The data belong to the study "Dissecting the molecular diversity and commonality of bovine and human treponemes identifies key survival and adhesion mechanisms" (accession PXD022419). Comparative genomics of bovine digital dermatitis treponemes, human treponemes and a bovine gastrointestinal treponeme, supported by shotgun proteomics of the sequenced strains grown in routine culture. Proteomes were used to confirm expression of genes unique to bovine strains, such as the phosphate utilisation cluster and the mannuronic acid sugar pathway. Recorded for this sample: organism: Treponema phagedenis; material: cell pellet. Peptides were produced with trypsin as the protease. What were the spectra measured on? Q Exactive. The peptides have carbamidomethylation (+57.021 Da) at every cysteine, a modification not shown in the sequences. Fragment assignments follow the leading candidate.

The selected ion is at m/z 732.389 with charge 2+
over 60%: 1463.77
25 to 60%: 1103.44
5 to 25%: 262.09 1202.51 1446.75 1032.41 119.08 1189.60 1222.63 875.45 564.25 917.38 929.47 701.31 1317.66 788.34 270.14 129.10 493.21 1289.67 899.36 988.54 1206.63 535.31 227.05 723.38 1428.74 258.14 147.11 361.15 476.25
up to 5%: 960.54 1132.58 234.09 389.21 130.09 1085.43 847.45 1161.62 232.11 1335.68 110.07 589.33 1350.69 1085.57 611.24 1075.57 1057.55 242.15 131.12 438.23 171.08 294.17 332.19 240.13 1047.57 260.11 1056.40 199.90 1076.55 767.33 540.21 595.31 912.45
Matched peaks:
  147.11 y1 +K
  332.19 y3 +GQ
  389.21 y4 +G
  476.25 y5 +S
  589.33 y6 +L
  929.47 y9 +PNE
  1085.57 y10 +R
  1222.63 y11 +H
  1350.69 y12 +Q
  242.15 b2 +LQ
  535.31 b4 +HR
  875.45 b7 +PNE
  438.23 b7²⁺
  988.54 b8 +L
  1075.57 b9 +S
  1132.58 b10 +G
  1189.60 b11 +G
  595.31 b11²⁺
  1317.66 b12 +Q
  129.10 y1-H2O
  130.09 y1-NH3
  258.14 y2-NH3
  1057.55 b9-H2O
  847.45 a7
  960.54 a8
  1047.57 a9
  1161.62 a11
  1289.67 a12
  723.38 parent-H2O²⁺
  1463.77 parent
  110.07 imm H
Best candidate: LQHRPNELSGGQK, probability 0.99
Molecular formula: C61H102N22O20
Monoisotopic mass: 1462.7641 Da
Matched intensity: 50%
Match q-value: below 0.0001
From protein: ABC transporter ATP-binding protein (FUT82_12190, A0A0B7GUL2)
Neutral mass: 1462.763 Da
Looks chimeric with: TCVADESHAGCEK, 2+, precursor 732.30. Ions: b2 262.09, b3 361.15, y4 493.21, y5 564.25, y6 701.31, y7 788.34, y8 917.38, y9 1032.41, y10 1103.44, y11 1202.51